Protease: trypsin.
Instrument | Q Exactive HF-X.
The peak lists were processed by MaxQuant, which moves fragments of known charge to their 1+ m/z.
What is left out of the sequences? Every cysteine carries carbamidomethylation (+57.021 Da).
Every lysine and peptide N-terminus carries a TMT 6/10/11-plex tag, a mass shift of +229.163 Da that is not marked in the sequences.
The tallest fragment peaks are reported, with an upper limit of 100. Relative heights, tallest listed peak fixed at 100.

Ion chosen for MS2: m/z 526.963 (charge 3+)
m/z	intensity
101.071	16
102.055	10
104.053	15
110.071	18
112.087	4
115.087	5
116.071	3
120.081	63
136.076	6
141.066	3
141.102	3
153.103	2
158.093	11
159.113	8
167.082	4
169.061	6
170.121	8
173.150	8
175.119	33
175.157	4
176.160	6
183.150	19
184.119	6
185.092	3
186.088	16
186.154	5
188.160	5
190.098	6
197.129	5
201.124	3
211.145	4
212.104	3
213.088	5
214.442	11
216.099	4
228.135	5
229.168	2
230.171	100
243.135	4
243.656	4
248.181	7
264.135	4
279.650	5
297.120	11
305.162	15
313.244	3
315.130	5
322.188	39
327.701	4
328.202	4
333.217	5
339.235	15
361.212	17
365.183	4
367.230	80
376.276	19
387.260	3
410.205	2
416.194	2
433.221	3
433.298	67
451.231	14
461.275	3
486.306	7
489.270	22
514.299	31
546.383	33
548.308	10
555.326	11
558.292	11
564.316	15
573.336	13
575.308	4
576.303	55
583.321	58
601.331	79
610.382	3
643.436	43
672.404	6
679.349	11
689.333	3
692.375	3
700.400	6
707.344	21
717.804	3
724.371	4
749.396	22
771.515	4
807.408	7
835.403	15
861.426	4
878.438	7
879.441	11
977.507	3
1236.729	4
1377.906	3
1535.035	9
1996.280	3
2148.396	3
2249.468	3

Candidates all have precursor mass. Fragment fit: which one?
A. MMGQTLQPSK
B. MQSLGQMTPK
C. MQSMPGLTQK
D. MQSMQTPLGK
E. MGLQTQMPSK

Option D.

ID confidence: near certain, 99%
Explained peaks:
  101.071 immonium Q
  104.053 immonium M
  230.171 cleaved tag
  333.217 a1
  361.212 b1
  376.276 y1
  433.298 y2
  461.275 a2
  489.270 b2
  546.383 y3
  548.308 a3
  558.292 b3-H2O
  576.303 b3
  601.331 y9-NH3++
  643.436 y4
  679.349 a4
  689.333 b4-H2O
  707.344 b4
  807.408 a5
  835.403 b5